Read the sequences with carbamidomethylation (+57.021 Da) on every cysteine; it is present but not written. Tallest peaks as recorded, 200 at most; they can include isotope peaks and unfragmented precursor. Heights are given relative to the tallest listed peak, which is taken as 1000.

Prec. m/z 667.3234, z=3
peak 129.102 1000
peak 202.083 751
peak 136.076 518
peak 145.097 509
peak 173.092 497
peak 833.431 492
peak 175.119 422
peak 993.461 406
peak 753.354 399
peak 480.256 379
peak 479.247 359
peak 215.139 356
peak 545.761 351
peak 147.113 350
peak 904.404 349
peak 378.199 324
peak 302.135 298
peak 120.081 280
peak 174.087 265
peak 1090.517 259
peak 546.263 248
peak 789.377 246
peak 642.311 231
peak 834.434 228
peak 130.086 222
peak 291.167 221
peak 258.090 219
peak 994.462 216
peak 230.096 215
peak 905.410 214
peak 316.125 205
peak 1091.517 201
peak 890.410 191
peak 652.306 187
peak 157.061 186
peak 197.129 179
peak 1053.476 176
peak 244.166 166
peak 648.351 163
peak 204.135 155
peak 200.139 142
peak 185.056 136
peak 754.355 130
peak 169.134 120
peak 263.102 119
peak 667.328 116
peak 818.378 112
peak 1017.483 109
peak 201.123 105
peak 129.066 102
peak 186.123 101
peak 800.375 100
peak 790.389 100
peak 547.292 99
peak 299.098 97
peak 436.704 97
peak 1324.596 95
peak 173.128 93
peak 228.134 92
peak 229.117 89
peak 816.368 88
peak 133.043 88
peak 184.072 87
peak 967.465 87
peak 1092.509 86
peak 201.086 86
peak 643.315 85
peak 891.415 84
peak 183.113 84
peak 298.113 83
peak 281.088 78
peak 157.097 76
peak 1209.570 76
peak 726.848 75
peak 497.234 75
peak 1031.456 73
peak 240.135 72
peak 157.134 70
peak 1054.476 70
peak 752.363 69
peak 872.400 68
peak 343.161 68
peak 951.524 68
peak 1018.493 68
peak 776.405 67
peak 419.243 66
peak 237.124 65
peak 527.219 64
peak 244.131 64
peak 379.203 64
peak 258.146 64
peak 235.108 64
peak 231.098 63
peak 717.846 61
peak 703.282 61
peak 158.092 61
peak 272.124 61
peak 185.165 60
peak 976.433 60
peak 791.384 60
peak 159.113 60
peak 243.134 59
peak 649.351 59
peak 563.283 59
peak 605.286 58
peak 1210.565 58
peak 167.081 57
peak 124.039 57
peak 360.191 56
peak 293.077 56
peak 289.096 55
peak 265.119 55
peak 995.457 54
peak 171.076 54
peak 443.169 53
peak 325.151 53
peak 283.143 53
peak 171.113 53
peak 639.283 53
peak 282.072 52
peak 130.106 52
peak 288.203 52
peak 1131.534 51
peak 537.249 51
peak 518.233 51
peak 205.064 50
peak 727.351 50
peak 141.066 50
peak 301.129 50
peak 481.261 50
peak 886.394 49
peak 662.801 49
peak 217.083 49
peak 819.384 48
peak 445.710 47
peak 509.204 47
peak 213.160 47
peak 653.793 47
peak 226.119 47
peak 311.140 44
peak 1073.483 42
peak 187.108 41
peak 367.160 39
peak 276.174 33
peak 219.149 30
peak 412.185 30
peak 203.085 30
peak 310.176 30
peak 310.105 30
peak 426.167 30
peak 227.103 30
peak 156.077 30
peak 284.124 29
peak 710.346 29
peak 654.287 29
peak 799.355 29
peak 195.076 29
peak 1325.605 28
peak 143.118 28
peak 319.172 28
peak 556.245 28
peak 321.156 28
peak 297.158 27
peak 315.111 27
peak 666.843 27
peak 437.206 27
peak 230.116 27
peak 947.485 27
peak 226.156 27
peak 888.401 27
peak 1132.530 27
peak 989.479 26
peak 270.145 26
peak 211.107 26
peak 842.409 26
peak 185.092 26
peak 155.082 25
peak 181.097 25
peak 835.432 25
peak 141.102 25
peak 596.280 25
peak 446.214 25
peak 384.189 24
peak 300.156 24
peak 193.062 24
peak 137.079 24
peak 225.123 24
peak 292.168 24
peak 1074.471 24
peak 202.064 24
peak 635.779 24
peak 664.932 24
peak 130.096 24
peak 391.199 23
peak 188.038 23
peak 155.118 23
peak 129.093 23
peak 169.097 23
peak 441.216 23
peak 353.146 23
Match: TAEVFKDGVYHTGDAAYR 99%
Modified residues: none; Molecular formula: C89H130N24O29; Calculated monoisotopic mass: 1998.9436 Da; Matched intensity: 26%; Cleavages seen: 12 of 17; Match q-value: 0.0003; From protein: AMP-binding protein (TDE_0040, Q73RP5); Species: Treponema denticola; Neutral mass: 1998.948 Da
Marked peaks:
m/z 136.076: immonium Y
m/z 145.097: a2
m/z 173.092: b2
m/z 175.119: y1
m/z 753.354: y7
m/z 480.256: y4
m/z 302.135: b3
m/z 120.081: immonium F
m/z 890.410: y8
m/z 652.306: y6
m/z 1053.476: y9
m/z 754.355: y7 isotope
m/z 800.375: y14 2+
m/z 436.704: y8-H2O 2+
m/z 1324.596: y12
m/z 891.415: y8 isotope
m/z 1209.570: y11
m/z 726.848: y13 2+
m/z 1054.476: y9 isotope
m/z 872.400: y8-H2O
m/z 717.846: y13-H2O 2+
m/z 158.092: y1-NH3
m/z 272.124: int DGV
m/z 605.286: y11 2+
m/z 1210.565: y11 isotope
m/z 518.233: y9-H2O 2+
m/z 727.351: y13 2+ isotope
m/z 481.261: y4 isotope
m/z 662.801: y12 2+
m/z 445.710: y8 2+
m/z 653.793: y12-H2O 2+
m/z 284.124: b3-H2O
m/z 1325.605: y12 isotope
m/z 321.156: y2-NH3
m/z 437.206: y8-H2O 2+ isotope
m/z 947.485: b9
m/z 155.082: b2-H2O
m/z 596.280: y11-H2O 2+
m/z 446.214: y8 2+ isotope
m/z 300.156: int AEV
m/z 137.079: immonium Y isotope
m/z 391.199: int FKD

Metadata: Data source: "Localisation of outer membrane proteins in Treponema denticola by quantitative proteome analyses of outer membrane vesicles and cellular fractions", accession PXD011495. Taxonomy: Treponema denticola ATCC 35405. Sample details: strain: ATCC 35405. Digestion enzyme: trypsin. Mass spectrometer Q Exactive, fragmentation HCD.